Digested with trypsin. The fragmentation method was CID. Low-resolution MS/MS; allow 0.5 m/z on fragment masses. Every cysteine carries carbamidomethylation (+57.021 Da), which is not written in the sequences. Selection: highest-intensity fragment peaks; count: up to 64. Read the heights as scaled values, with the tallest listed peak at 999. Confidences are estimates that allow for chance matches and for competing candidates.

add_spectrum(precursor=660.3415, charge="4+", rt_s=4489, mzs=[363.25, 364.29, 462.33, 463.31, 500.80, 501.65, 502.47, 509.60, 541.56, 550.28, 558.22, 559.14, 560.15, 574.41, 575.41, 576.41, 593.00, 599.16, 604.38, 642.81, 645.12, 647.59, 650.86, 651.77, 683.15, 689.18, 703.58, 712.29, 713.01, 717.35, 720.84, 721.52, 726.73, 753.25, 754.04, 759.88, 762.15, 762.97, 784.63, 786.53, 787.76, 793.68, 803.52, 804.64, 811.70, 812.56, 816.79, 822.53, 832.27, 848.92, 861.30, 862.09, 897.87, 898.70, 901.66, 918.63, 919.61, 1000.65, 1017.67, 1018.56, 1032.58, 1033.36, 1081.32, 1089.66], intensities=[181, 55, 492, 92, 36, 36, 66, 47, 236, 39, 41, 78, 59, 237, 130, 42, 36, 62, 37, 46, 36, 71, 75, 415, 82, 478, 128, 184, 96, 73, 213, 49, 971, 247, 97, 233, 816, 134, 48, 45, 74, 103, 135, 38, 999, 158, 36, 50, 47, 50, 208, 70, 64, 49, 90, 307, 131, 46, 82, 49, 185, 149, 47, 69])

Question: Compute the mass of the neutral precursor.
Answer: Subtract 1.00728 from the m/z and multiply the result by 4: 2637.337 Da.

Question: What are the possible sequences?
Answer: KDLSNAGAHVVDESVVVDNNIVTSR [99%]

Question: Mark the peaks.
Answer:
m/z 363.25: y3
m/z 364.29: y3 isotope
m/z 462.33: y4
m/z 463.31: y4 isotope
m/z 541.56: b16+++
m/z 574.41: b17+++
m/z 575.41: y5
m/z 576.41: y5 isotope
m/z 604.38: b12++
m/z 651.77: y12++ or y18+++
m/z 703.58: b14-H2O++
m/z 712.29: b14++
m/z 726.73: b21+++
m/z 762.15: b15++
m/z 803.52: y7
m/z 804.64: y7 isotope
m/z 811.70: b16++
m/z 861.30: b17++
m/z 918.63: b18++ or y8
m/z 1017.67: y9
m/z 1018.56: y9 isotope